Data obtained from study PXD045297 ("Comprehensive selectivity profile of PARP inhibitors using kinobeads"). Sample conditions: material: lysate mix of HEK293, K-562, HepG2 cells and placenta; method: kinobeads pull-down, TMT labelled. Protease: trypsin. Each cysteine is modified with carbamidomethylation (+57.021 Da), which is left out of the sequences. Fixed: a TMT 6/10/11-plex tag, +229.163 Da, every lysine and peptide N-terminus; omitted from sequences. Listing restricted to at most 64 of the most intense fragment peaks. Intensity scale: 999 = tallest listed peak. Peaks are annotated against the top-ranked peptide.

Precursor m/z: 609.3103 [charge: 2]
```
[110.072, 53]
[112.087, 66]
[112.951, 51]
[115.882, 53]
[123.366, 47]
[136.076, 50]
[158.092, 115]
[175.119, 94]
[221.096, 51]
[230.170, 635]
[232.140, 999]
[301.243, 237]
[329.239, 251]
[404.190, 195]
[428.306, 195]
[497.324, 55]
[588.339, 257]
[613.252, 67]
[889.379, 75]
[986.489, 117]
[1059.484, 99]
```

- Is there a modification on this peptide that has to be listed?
  The answer is no.

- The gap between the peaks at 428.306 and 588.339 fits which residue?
  The gap is 160.033, which matches cysteine (C) with carbamidomethylation, residue mass 160.031.

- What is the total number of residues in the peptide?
  The peptide is 9 residues long.

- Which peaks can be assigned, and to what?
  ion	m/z
y1 +R	175.119
y2 +G	232.140
y4 +GD	404.190
y8	889.379
b1 +V	329.239
b2 +V	428.306
b3 +C	588.339
b7	986.489
y1-NH3	158.092
y6-NH3	613.252
a1	301.243
immonium R-NH3	112.087
whole tag	230.170

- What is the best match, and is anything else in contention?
  VVCPEGDGR
Certainty: 99%

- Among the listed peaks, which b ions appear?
  b1, b2, b3 and b7.

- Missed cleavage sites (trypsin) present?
  None were missed.

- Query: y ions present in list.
  y1, y2, y4 and y8.